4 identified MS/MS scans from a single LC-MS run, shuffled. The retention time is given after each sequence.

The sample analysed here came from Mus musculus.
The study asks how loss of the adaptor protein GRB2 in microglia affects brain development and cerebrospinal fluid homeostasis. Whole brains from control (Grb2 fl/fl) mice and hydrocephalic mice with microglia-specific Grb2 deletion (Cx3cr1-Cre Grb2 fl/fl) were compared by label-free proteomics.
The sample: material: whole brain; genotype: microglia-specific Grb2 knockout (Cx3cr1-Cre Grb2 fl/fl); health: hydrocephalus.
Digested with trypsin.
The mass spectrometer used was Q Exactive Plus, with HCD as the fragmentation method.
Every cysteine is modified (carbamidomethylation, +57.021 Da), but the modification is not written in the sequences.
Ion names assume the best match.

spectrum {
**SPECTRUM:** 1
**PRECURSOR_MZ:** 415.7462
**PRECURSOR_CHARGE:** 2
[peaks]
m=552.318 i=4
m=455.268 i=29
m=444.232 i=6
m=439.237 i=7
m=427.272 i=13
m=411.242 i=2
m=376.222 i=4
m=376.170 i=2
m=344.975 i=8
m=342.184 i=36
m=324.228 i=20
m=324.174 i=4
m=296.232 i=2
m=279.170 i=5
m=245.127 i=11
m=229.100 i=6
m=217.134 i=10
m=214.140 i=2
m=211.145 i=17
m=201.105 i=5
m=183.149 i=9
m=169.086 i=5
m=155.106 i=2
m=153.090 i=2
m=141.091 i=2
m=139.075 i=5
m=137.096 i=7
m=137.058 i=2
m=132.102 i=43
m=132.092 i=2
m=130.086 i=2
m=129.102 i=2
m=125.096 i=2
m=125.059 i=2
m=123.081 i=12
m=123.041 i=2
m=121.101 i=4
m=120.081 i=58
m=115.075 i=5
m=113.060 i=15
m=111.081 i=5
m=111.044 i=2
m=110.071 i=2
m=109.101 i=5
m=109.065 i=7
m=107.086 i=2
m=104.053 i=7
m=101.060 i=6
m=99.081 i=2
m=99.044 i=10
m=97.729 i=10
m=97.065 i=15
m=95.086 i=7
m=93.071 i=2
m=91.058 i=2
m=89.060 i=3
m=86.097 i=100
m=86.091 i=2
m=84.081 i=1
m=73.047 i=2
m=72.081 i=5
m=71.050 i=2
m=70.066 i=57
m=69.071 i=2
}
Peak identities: y1 +L = 132.102, y2 +F = 279.170, y3 +P = 376.222, b2 +MP = 229.100, b3 +I = 342.184, b4 +I = 455.268, b5 +P = 552.318, b3-18 = 324.174, a2 = 201.105, a4 = 427.272, int. PI-28 = 183.149, int. PI = 211.145, int. PF-28 = 217.134, int. PF = 245.127, int. PII = 324.228, imm(P) = 70.066, imm(L/I) = 86.097, imm(M) = 104.053, imm(F) = 120.081
Candidates:
1. MPIIPFL	highly likely, 90%
Recorded at 164.5 min

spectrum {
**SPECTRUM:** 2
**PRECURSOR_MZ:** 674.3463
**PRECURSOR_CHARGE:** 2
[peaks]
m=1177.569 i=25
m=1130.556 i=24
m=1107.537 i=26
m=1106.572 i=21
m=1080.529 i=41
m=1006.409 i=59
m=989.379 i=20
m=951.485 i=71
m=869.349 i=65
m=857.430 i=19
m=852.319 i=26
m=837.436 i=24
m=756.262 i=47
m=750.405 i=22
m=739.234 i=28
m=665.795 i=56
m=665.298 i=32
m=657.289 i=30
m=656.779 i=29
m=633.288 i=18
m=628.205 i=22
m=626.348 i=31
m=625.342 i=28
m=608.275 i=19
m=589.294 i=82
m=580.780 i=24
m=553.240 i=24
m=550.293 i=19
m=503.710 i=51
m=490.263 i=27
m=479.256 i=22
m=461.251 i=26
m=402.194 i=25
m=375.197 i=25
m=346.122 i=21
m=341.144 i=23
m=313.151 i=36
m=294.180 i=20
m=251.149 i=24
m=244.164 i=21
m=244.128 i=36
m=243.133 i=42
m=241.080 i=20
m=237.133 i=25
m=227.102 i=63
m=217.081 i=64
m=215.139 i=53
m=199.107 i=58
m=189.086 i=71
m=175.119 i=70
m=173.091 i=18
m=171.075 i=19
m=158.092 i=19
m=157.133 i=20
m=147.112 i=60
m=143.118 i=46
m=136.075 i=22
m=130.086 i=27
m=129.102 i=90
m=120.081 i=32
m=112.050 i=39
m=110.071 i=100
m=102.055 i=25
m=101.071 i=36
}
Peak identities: y1 +K = 147.112, y2 +F = 294.180, y4 +QQ = 550.293, y6 +TV = 750.405, y7 +S = 837.436, y8 +N = 951.485, y9 +E = 1080.529, y10 +P = 1177.569, y10^2+ = 589.294, y1-18 = 129.102, y1-17 = 130.086, y10-17^2+ = 580.780, a2 = 143.118, int. PEN = 341.144, int. NSTV = 402.194, imm(Q) = 101.071, imm(E) = 102.055, imm(F) = 120.081
Candidates:
1. AVPENSTVQQFK	almost certain, 99%
Recorded at 48.3 min

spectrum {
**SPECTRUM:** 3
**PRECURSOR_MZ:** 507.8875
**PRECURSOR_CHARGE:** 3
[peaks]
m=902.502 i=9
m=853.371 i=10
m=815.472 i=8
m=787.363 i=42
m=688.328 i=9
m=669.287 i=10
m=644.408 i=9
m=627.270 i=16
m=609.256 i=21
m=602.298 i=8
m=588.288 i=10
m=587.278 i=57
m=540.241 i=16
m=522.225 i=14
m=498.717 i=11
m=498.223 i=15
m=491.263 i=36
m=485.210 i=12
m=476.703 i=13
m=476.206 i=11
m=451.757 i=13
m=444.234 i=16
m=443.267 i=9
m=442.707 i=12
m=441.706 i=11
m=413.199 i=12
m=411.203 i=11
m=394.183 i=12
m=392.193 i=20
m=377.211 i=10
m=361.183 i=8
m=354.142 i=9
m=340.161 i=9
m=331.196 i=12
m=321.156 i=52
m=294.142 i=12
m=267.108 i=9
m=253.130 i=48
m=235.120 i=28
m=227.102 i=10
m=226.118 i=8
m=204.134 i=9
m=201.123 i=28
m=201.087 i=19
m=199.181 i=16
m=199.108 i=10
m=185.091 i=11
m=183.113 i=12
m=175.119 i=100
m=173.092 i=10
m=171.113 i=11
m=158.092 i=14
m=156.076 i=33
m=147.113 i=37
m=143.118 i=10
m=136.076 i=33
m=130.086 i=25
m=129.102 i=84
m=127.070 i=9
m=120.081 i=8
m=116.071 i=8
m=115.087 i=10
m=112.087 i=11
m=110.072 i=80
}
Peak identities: y1 +H = 156.076, y2 +P = 253.130, y2^2+ = 127.070, y3 +S = 340.161, y4 +A = 411.203, y6 +EE = 669.287, b5 = 540.241, b6 +S = 627.270, b8 +PE = 853.371, y2-18 = 235.120, b5-18 = 522.225, b6-18 = 609.256, int. SEH = 354.142, imm(H) = 110.072
Candidates:
1. VSEHSSPEEEASPH	almost certain, 99%
Recorded at 20.0 min

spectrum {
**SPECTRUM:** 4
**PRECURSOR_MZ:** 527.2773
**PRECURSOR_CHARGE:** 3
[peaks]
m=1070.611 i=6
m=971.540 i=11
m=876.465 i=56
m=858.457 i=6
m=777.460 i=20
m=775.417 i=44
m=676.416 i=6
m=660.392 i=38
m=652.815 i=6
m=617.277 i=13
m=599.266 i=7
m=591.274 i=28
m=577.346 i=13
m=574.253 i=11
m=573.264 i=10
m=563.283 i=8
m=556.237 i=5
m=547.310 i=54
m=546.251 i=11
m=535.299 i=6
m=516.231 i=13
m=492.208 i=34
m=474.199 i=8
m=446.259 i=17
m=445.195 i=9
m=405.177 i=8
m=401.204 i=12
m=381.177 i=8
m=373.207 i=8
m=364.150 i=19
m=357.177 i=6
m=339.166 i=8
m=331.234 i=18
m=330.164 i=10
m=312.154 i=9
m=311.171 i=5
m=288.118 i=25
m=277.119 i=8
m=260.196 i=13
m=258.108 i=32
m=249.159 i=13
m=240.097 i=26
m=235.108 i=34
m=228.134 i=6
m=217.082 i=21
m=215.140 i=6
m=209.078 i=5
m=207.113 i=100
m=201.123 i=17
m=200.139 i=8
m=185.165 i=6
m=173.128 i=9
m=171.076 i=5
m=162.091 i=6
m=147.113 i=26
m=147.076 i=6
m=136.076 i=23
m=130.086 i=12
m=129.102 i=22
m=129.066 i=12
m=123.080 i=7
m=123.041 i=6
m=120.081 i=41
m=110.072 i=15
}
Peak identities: y1 +K = 147.113, y2 +I = 260.196, y3 +A = 331.234, y4 +D = 446.259, y5 +T = 547.310, y6 +I = 660.392, y7 +D = 775.417, y8 +T = 876.465, b2 +SF = 235.108, b3 +E = 364.150, b4 +Q = 492.208, b5 +V = 591.274, y1-18 = 129.102, y1-17 = 130.086, y8-18 = 858.457, y9-18 = 971.540, y10-18 = 1070.611, b4-18 = 474.199, b5-18 = 573.264, b5-17 = 574.253, a2 = 207.113, a5 = 563.283, int. QV-28 = 200.139, int. LT = 215.140, int. TD = 217.082, int. QV = 228.134, int. EQ-18 = 240.097, int. EQ = 258.108, int. FE = 277.119, int. TDA = 288.118, int. LTD-18 = 312.154, int. LTD = 330.164, int. EQV-18 = 339.166, int. EQV = 357.177, int. ITDA = 401.204, int. FEQ = 405.177, int. DITD = 445.195, imm(F) = 120.081
Candidates:
1. SFEQVLTDITDAIK	almost certain, 99%
Recorded at 161.0 min